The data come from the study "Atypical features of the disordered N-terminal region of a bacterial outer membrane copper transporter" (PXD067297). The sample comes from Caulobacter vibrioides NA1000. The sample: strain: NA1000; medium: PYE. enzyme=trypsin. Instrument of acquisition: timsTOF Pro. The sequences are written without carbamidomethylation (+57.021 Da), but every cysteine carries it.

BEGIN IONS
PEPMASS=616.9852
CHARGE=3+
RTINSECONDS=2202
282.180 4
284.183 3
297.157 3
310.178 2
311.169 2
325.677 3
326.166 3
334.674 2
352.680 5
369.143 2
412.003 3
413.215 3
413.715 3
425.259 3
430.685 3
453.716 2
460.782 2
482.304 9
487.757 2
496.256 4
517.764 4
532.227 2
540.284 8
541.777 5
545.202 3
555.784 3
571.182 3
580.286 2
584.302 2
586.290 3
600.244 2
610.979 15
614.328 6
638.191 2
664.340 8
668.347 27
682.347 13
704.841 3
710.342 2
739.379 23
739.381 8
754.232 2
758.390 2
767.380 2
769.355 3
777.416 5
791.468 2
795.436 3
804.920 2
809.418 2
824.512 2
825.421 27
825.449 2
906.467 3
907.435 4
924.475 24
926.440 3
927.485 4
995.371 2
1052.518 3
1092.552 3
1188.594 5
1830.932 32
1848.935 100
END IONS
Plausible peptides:
1. ELDRPALEWAQDHLR, 0.99
Modified residues: none | Formula: C81H125N25O25 | Theoretical neutral mass: 1847.9278 Da | Precursor error: +3.2 ppm | Matched intensity: 55% | Bonds covered: 7 of 14 | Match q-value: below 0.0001 | Protein: UPF0246 protein CCNA_03496 (CCNA_03496, B8H5B6) | Neutral mass: 1847.934 Da
Fragment assignments: 1848.935 precursor, 668.347 y_5, 924.475 b_8, 610.979 precursor-18^3+, 682.347 b_6, 540.284 y_4, 664.340 b_6-18, 739.381 y_6, 777.416 b_7-18, 907.435 b_8-17, 496.256 b_4-18, 282.180 internal PAL, 555.784 b_9^2+, 425.259 y_3, 795.436 b_7, 325.677 y_5-18^2+, 1092.552 b_9-18, 326.166 y_5-17^2+, 297.157 b_5-18^2+, 906.467 b_8-18, 584.302 y_9^2+, 334.674 y_5^2+